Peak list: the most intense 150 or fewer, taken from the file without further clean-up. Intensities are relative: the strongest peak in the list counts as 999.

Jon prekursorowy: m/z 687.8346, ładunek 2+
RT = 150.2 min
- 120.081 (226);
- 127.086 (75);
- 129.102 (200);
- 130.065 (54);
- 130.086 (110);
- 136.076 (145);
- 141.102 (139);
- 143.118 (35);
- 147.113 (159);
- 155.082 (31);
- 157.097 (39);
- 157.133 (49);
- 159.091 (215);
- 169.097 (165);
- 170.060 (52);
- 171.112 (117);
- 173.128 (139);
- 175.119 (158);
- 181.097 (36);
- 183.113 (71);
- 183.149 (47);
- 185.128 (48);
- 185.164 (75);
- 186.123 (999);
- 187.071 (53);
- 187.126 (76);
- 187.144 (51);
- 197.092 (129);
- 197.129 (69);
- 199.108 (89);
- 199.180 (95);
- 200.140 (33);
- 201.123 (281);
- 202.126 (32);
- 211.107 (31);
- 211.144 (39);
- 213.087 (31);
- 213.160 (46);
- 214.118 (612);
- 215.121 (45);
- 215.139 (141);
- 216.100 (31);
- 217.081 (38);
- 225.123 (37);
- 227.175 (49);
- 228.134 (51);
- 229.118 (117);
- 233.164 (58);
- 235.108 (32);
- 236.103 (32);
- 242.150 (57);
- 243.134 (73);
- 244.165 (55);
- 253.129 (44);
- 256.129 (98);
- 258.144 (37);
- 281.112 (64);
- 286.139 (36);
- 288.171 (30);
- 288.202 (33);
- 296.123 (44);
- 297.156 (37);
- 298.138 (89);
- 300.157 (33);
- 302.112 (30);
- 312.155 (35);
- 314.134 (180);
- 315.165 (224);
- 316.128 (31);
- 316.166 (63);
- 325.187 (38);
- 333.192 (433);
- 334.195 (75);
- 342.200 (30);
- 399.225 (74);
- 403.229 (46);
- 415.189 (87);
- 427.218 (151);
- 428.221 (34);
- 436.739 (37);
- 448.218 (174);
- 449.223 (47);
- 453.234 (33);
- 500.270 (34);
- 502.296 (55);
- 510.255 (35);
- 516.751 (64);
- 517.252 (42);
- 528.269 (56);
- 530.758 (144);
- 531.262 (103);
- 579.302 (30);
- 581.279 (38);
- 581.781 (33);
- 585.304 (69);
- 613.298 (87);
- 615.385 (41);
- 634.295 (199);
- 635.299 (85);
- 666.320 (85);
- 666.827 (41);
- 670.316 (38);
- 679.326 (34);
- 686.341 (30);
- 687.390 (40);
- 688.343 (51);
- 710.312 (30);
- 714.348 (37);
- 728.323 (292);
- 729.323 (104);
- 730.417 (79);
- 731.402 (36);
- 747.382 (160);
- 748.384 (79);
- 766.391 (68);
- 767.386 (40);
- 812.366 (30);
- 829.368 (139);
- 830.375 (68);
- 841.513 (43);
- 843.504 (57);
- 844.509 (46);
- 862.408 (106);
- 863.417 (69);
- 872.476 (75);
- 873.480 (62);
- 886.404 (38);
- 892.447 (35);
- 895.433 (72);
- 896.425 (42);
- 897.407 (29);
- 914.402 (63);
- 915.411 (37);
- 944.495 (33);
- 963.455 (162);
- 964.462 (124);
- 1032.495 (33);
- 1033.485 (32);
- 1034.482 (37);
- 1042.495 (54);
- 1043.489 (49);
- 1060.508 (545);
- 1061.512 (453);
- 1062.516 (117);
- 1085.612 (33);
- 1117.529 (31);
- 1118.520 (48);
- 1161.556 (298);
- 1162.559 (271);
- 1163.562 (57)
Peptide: NVTPTDLWDWK - 99%
Mods: none; Matched intensity: 62%; Protein: Ribonucleoside-diphosphate reductase large subunit (RRM1, P23921); Organism: Homo sapiens; Observed mass: 1373.655 Da; Residues the ladder does not order: N1-V2
Interpreted peaks:
mz,ion
129.102,y1-H2O
130.086,y1-NH3
147.113,y1
159.091,W immonium
171.112,int TP-CO
173.128,int VT-CO
181.097,int TP-H2O
183.113,int VT-H2O
186.123,a2
187.126,a2 13C
197.092,b2-NH3
199.108,int TP
201.123,int VT
202.126,int VT 13C
214.118,b2
215.121,b2 13C
217.081,int TD
229.118,int DL
296.123,int PTD-H2O
297.156,b3-H2O
298.138,b3-NH3
300.157,int TPT
302.112,int WD
314.134,int PTD
315.165,b3
316.166,b3 13C
333.192,y2
334.195,y2 13C
399.225,int VTPT
427.218,int PTDL
428.221,int PTDL 13C
448.218,y3
449.223,y3 13C
530.758,y8^2
531.262,y8^2 13C
581.279,y9^2
581.781,y9^2 13C
613.298,int PTDLW
634.295,y4
635.299,y4 13C
679.326,precursor-NH3^2
728.323,int PTDLWD
729.323,int PTDLWD 13C
747.382,y5
748.384,y5 13C
862.408,y6
863.417,y6 13C
963.455,y7
964.462,y7 13C
1060.508,y8
1061.512,y8 13C
1062.516,y8 13C2
1161.556,y9
1162.559,y9 13C
1163.562,y9 13C2

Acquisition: Material from Homo sapiens was analysed. Sample conditions: run type: fraction series; strain: HEK293; material: cells; dose: 250 µg peptide; fraction: 02. MS/MS fragmentation: HCD.